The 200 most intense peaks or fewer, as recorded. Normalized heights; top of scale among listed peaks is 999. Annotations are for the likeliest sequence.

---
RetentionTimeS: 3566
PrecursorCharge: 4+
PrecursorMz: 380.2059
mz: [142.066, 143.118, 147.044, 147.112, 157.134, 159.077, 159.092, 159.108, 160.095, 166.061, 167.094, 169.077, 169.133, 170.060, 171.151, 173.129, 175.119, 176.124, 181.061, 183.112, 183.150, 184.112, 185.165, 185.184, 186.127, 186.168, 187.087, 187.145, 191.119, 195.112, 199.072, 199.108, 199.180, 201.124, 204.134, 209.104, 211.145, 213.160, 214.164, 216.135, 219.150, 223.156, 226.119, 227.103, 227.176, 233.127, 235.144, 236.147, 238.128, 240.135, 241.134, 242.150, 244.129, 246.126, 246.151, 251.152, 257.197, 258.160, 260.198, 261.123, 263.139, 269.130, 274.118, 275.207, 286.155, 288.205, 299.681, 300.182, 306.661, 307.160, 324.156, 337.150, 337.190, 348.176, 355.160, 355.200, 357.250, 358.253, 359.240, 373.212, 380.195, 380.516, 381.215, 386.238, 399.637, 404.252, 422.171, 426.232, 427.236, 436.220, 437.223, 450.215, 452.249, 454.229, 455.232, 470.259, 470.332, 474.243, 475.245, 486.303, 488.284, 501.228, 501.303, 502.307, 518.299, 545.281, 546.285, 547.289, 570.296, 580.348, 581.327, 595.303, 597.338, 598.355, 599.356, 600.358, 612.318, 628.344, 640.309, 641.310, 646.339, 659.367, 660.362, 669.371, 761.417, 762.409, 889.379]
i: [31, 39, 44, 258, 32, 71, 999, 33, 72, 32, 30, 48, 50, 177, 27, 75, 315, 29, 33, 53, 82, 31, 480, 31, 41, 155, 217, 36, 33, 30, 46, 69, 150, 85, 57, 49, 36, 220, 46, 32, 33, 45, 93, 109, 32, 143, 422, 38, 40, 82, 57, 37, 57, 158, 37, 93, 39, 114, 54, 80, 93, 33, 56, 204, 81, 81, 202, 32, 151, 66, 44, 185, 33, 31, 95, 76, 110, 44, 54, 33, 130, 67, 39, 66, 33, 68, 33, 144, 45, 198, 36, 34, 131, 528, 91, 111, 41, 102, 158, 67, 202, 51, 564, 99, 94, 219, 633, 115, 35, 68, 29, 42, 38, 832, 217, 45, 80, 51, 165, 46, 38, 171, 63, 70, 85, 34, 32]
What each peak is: y1 147.112; y2 275.207; y3 404.252; y4 501.303; y4 2+ 251.152; y5 598.355; y5 2+ 299.681; y6 761.417; b3 2+ 187.087; y2-H2O 257.197; y3-H2O 386.238; y4-H2O 2+ 242.150; y5-H2O 580.348; y5-NH3 581.327; b3-H2O 355.160; b4-H2O 454.229; b5-H2O 640.309; int PPE 324.156; int PEK 355.200; int PPEK 452.249; imm(W) 159.092; imm(W) iso1 160.095; y5 2+ iso1 300.182; b4-H2O iso1 455.232; y4 iso1 502.307; y5 iso1 599.356; y5 iso2 600.358; b5-H2O iso1 641.310
Top candidate: EDKVWVYPPEKK 99%
Mods: none; Chemical formula: C72H108N16O20; Monoisotopic mass: 1516.7926 Da; Mass error: +1.3 ppm; Cleavages seen: 7 of 11; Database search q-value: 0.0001; Organism: Rattus norvegicus

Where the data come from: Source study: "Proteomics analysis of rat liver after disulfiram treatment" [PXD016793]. The sample was obtained from Rattus norvegicus. Enzyme used for proteolysis: trypsin. The measurements used Q Exactive as the mass spectrometer and HCD for fragmentation.